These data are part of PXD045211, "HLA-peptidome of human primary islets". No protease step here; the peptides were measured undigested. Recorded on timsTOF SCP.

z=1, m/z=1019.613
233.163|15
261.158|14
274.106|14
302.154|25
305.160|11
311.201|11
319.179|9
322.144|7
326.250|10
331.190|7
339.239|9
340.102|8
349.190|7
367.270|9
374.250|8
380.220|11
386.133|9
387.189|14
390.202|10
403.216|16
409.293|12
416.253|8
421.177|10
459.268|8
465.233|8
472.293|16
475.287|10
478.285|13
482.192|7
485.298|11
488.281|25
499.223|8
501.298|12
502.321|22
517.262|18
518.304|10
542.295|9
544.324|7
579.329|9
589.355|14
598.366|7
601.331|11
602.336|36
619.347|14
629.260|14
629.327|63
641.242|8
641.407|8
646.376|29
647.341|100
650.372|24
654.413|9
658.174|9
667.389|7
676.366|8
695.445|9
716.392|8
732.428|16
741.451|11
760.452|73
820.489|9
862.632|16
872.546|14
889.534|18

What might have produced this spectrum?
FLLGSEIKL (near certain)

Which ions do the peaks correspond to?
233.163 a2, 261.158 b2, 274.106 internal GSE, 374.250 b3, 387.189 internal LGSE, 485.298 y4-NH3, 502.321 y4, 518.304 b5, 589.355 y5, 619.347 a6, 629.327 b6-H2O, 646.376 y6, 647.341 b6, 732.428 a7, 741.451 y7-H2O, 760.452 b7, 872.546 y8

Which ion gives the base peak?
m/z: 647.341 | Ion: b6 | Description: the first 6 residues (FLLGSE), charge 1+

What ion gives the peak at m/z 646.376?
The peak at m/z 646.376 is y6: the last 6 residues (GSEIKL), charge 1+.

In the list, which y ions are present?
y4, y5, y6 and y8.

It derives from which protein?
TBC1 domain family member 8B (TBC1D8B, Q0IIM8), residues 190 to 198.